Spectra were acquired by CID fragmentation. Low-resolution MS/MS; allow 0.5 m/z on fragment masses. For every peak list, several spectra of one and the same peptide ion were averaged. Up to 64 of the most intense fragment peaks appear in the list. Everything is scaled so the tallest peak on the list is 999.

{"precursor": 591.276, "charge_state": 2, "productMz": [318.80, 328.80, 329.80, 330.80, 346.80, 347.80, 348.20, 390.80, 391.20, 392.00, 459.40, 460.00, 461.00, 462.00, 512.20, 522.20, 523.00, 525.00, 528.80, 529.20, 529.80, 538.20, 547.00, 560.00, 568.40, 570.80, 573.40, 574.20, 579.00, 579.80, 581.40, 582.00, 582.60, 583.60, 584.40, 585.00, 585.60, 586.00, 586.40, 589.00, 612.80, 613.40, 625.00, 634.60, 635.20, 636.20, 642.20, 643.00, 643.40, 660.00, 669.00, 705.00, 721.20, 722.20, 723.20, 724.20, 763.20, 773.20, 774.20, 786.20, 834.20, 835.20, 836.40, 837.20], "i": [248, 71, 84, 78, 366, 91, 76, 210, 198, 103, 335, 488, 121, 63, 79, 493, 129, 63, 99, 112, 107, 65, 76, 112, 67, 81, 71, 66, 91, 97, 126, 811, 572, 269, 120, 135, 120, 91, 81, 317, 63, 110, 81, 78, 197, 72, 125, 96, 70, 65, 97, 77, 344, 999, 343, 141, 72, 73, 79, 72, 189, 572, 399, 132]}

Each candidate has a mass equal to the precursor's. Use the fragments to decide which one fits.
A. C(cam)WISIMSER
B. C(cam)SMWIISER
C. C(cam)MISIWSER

The answer is C(cam)WISIMSER, option A.

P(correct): 0.99
Fragment ions: 722.20 y6, 582.00 precursor-H2O++, 835.20 y7, 522.20 y4, 460.00 b3, 346.80 b2, 723.20 y6 iso1, 391.20 y3, 635.20 y5, 642.20 b5-H2O, 461.00 b3 iso1, 547.00 b4, 773.20 b6-H2O, 763.20 a6, 636.20 y5 iso1, 660.00 b5